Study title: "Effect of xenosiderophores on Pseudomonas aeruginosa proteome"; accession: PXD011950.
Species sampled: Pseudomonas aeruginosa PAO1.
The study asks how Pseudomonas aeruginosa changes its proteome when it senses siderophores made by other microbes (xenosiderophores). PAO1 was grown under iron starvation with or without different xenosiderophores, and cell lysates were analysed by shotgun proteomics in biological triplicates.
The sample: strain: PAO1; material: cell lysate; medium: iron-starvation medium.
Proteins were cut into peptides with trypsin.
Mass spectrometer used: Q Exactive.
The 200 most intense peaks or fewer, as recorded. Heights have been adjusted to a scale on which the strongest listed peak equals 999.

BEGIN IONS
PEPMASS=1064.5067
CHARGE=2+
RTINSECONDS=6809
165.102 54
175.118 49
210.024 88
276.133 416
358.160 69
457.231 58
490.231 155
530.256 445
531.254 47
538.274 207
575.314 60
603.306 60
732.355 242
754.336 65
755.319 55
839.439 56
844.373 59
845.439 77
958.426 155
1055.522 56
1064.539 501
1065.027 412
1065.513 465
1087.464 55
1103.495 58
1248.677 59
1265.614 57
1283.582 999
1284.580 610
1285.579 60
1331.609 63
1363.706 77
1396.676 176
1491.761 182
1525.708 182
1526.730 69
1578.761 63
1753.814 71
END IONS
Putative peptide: FQVDIELPVEGGGEQPGGDGK 90%
Theoretical neutral mass: 2127.0120 Da | Share of listed intensity explained: 58% | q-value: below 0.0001 | Precursor neutral mass: 2126.999 Da
What each peak is: 276.133 -> b2; 358.160 -> int DIE; 457.231 -> int VDIE; 490.231 -> b4; 530.256 -> y6; 732.355 -> b6; 844.373 -> y9; 845.439 -> b7; 958.426 -> y11; 1087.464 -> y12; 1283.582 -> y14; 1284.580 -> y14 isotope; 1285.579 -> y14 2nd isotope; 1396.676 -> y15; 1525.708 -> y16; 1753.814 -> y18